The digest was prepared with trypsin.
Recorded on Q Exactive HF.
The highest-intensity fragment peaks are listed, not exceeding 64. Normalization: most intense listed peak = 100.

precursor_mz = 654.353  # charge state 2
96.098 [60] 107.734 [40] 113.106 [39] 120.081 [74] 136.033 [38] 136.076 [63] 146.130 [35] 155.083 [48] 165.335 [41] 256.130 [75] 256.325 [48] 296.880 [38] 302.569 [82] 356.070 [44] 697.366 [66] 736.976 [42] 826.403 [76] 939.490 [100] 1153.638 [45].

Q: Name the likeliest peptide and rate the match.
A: GPTLLEDFIFR
Assignment confidence: almost certain

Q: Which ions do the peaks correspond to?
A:
  939.490 y7
  826.403 y6
  256.130 b3
  120.081 Imm-F
  697.366 y5
  155.083 b2
  1153.638 y9

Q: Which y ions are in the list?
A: y5, y6, y7 and y9.

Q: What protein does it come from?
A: Catalase (ASPBRDRAFT_28195, A0A1L9UU23), residues 78 to 88 (other genes whose proteins hold it: 1).

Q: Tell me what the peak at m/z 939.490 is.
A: m/z 939.490 = y7; the last 7 residues (LEDFIFR), charge 1+.

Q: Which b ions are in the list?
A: b2 and b3.